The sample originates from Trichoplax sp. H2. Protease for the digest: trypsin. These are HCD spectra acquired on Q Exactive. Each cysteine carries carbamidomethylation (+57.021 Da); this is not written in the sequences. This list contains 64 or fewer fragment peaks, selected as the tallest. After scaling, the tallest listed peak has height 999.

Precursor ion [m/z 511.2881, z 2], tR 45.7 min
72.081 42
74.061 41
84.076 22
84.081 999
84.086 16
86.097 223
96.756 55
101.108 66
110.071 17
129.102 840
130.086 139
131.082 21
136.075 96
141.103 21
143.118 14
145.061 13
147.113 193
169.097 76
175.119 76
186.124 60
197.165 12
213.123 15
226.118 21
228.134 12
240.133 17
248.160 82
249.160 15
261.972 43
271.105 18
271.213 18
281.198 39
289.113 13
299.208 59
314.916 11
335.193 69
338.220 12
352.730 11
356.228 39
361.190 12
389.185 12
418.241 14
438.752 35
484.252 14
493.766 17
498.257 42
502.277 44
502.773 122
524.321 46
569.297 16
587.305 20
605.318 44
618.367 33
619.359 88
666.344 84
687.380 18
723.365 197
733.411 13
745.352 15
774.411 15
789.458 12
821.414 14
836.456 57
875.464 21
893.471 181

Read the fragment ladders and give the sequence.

Precursor record: m/z 511.2881 | charge 2+ | neutral mass 1020.562 Da.

Stepping through the y ions from the C-terminus, beginning from water plus a proton (19.018):
y1 147.113: +128.095 = K
y2 248.160: +101.047 = T
y3 335.193: +87.033 = S
y4 498.257: +163.064 = Y
y5 569.297: +71.040 = A
y6 666.344: +97.047 = P
y7 723.365: +57.021 = G
y8 836.456: +113.091 = L/I
y9 893.471: +57.015 = G
Spacing between the final y ion and MH+: 128.10 = K

b series read N-terminus first; origin at a proton (1.007):
b2 186.124: +185.117 = a gap (could be G + K, in either order)
b3 299.208: +113.084 = L/I
b4 356.228: +57.020 = G
b6 524.321: +168.093 = a gap (could be A + P, in either order)
b7 687.380: +163.059 = Y
b8 774.411: +87.031 = S
b9 875.464: +101.053 = T
Subtract the last b ion from the whole peptide (MH+, less water): 128.09 = K

With a calculated mass of 1020.560 Da, KGIGPAYSTK is the matched peptide. These steps cannot tell L from I.

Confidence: firm
Peak identities:
147.113: y1
248.160: y2
335.193: y3
498.257: y4
569.297: y5
666.344: y6
723.365: y7
836.456: y8
893.471: y9
186.124: b2
299.208: b3
356.228: b4
524.321: b6
687.380: b7
774.411: b8
875.464: b9
129.102: y1-H2O
130.086: y1-NH3
169.097: b2-NH3
281.198: b3-H2O
338.220: b4-H2O
101.108: a1
271.213: a3
502.277: precursor-H2O++
502.773: precursor-NH3++
226.118: int GPA
228.134: int GIG
389.185: int GPAY
74.061: imm. T
84.081: imm. K-NH3
86.097: imm. L/I
136.075: imm. Y